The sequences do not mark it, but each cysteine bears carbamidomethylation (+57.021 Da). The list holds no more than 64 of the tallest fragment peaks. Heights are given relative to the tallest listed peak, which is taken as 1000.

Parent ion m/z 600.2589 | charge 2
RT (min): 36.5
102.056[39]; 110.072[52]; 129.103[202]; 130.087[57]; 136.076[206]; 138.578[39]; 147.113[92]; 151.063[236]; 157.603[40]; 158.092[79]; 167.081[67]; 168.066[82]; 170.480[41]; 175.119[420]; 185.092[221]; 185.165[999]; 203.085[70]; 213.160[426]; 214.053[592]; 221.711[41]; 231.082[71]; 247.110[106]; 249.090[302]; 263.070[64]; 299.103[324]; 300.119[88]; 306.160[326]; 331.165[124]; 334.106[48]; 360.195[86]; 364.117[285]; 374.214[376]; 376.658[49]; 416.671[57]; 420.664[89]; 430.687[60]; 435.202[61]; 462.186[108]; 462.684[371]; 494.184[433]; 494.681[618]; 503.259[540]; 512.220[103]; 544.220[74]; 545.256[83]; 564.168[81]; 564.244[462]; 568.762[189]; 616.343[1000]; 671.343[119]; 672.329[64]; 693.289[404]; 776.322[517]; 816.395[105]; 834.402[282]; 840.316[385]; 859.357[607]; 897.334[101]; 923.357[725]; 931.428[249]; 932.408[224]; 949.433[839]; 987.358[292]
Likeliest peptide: LVM[Oxidation]M[Oxidation]EEEMR (confident)
Modifications: oxidation on M3 and oxidation on M4; Share of listed intensity explained: 38%; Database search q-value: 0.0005; Protein's organism: Drosophila melanogaster; Stretches of unproven order: L1-V2
What each peak is:
102.056[39] [immonium E]; 110.072[52] [?]; 129.103[202] [?]; 130.087[57] [?]; 136.076[206] [?]; 138.578[39] [?]; 147.113[92] [?]; 151.063[236] [?]; 157.603[40] [?]; 158.092[79] [y1-17]; 167.081[67] [?]; 168.066[82] [?]; 170.480[41] [?]; 175.119[420] [y1]; 185.092[221] [?]; 185.165[999] [a2]; 203.085[70] [?]; 213.160[426] [b2]; 214.053[592] [?]; 221.711[41] [?]; 231.082[71] [?]; 247.110[106] [?]; 249.090[302] [?]; 263.070[64] [?]; 299.103[324] [?]; 300.119[88] [?]; 306.160[326] [y2]; 331.165[124] [?]; 334.106[48] [?]; 360.195[86] [b3]; 364.117[285] [?]; 374.214[376] [?]; 376.658[49] [?]; 416.671[57] [?]; 420.664[89] [y6^2]; 430.687[60] [?]; 435.202[61] [y3]; 462.186[108] [y7-64^2]; 462.684[371] [?]; 494.184[433] [y7^2]; 494.681[618] [?]; 503.259[540] [?]; 512.220[103] [?]; 544.220[74] [?]; 545.256[83] [?]; 564.168[81] [?]; 564.244[462] [y4]; 568.762[189] [?]; 616.343[1000] [?]; 671.343[119] [?]; 672.329[64] [?]; 693.289[404] [y5]; 776.322[517] [y6-64]; 816.395[105] [?]; 834.402[282] [?]; 840.316[385] [y6]; 859.357[607] [?]; 897.334[101] [?]; 923.357[725] [y7-64]; 931.428[249] [?]; 932.408[224] [?]; 949.433[839] [?]; 987.358[292] [y7]

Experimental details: Organism(s): Drosophila melanogaster. Sperm in LDS buffer with reducing agent, 1D SDS-PAGE, in-gel trypsin digestion; nano C18 EASY-spray column, 120 min acetonitrile gradient; Q Exactive, data-dependent Top 20 MS/MS. Recorded for this sample: strain: w1118; material: sperm from seminal vesicles; time: 7 days old; medium: cornmeal medium. Proteins were cut into peptides with trypsin. These spectra were measured on Q Exactive.